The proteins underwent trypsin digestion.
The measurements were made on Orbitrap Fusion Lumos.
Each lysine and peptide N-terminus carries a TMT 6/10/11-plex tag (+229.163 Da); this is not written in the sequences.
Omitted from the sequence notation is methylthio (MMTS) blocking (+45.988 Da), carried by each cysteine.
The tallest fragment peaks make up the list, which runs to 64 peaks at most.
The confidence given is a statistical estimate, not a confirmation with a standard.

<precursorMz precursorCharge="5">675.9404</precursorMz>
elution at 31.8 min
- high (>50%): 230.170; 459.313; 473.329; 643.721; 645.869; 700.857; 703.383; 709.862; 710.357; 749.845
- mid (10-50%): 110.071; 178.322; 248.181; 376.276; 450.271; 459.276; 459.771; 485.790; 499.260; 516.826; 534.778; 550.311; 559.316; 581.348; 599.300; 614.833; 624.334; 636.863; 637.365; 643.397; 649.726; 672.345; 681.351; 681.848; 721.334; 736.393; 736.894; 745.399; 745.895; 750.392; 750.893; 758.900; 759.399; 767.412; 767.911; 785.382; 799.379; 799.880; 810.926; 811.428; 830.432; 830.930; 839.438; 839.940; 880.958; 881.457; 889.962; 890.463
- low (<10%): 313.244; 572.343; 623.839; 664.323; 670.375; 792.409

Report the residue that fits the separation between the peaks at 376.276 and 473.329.
Spacing 97.053 -> proline (P), residue mass 97.053.

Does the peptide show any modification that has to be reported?
Yes, namely phosphorylation on S3.

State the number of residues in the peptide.
Residue count: 22.

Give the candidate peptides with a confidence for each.
1. QKS(+79.97)DAEEDGVTGSQDEEDSKPK, probability 99%

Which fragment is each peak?
230.170 [whole tag], 376.276 [y(1)], 450.271 [b(4)-H3PO4^2+], 459.313 [y(4)^2+], 473.329 [y(2)], 485.790 [b(5)-H3PO4^2+], 499.260 [b(4)^2+], 516.826 [y(5)^2+], 534.778 [b(5)^2+], 550.311 [b(6)-H3PO4^2+], 572.343 [y(6)-H2O^2+], 581.348 [y(6)^2+], 599.300 [b(6)^2+], 614.833 [b(7)-H3PO4^2+], 636.863 [y(7)-H2O^2+], 637.365 [y(7)-H2O^2+ isotope], 645.869 [y(7)^2+], 700.857 [b(9)-H3PO4^2+], 703.383 [y(8)^2+], 721.334 [b(8)^2+], 749.845 [b(9)^2+], 750.392 [b(10)-H3PO4^2+], 750.893 [b(10)-H3PO4^2+ isotope], 758.900 [y(9)-NH3^2+], 759.399 [y(9)-NH3^2+ isotope], 767.412 [y(9)^2+], 767.911 [y(9)^2+ isotope], 799.379 [b(10)^2+], 799.880 [b(10)^2+ isotope], 810.926 [y(10)^2+], 811.428 [y(10)^2+ isotope], 830.432 [y(11)-H2O^2+], 830.930 [y(11)-NH3^2+], 839.438 [y(11)^2+], 839.940 [y(11)^2+ isotope], 880.958 [y(12)-H2O^2+], 881.457 [y(12)-NH3^2+], 889.962 [y(12)^2+], 890.463 [y(12)^2+ isotope]

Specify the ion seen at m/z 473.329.
The ion y(2) accounts for m/z 473.329: the last 2 residues (PK), charge 1+.